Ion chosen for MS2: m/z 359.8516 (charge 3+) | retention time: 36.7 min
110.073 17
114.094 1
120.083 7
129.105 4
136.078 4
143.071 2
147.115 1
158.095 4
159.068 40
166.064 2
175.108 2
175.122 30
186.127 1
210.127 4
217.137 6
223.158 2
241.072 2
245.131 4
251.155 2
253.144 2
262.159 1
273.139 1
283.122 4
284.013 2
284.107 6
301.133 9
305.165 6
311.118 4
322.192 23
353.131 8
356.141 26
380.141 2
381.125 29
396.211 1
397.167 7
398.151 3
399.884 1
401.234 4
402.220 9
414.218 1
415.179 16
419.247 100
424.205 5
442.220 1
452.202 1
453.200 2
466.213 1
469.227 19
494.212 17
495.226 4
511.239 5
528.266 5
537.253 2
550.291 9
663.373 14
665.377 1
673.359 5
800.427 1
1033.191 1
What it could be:
1) NYHLMPFR | 99%
Modified residues: none; Formula: C50H72N14O11S; Monoisotopic mass: 1076.5226 Da; Mass error: +9.6 ppm; Source protein: Kelch-like protein 14 (KLHL14, Q9P2G3); Taxon: Homo sapiens; Stretches of unproven order: N1-H3
Assigned peaks:
175.122	y(1)
322.192	y(2)
419.247	y(3)
210.127	y(3)(2+)
550.291	y(4)
663.373	y(5)
415.179	b(3)
528.266	b(4)
158.095	y(1)-NH3
305.165	y(2)-NH3
401.234	y(3)-H2O
402.220	y(3)-NH3
397.167	b(3)-H2O
398.151	b(3)-NH3
511.239	b(4)-NH3
217.137	int PF-CO
223.158	int HL-CO
245.131	int PF
251.155	int HL
273.139	int YH-CO
301.133	int YH
414.218	int YHL
110.073	Imm-H
120.083	Imm-F
136.078	Imm-Y

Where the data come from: Sampled organism(s): Homo sapiens. The method of fragmentation was HCD.